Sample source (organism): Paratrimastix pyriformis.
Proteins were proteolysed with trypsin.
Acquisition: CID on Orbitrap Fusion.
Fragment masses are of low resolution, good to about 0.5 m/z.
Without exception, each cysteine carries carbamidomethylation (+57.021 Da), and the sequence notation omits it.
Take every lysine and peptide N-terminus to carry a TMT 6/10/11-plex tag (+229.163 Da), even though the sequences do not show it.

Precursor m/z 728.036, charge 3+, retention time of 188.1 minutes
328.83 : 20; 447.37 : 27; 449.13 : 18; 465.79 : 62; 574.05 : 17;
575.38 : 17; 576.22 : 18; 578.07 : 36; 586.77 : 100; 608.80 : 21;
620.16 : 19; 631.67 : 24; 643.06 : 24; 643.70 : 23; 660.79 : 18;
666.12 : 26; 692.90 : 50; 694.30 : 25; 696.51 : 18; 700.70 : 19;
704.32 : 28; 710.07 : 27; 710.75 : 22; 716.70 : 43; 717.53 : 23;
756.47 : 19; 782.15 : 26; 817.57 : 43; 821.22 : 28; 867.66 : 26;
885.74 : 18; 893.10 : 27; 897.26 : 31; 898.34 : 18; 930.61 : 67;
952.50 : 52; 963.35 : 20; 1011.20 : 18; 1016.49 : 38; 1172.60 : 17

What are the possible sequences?
TMLELLNQLDGFESTQN (prob. 99%)

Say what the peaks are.
449.13 -> y4+ | 465.79 -> b6++ | 575.38 -> b3+ | 578.07 -> y5+ | 586.77 -> b8++ | 643.70 -> b9++ | 700.70 -> b10++ | 704.32 -> b4+ | 782.15 -> y7+ | 817.57 -> b5+ | 867.66 -> b13++ | 897.26 -> y8+ | 898.34 -> y8+ isotope | 930.61 -> b6+ | 952.50 -> b15-H2O++ | 1016.49 -> b16-H2O++ or a7+ | 1172.60 -> b8+

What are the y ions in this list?
y4, y5, y7 and y8.

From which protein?
26S proteasome regulatory subunit 8 (PAPYR_6865, A0ABQ8UED2), residues 253 to 269.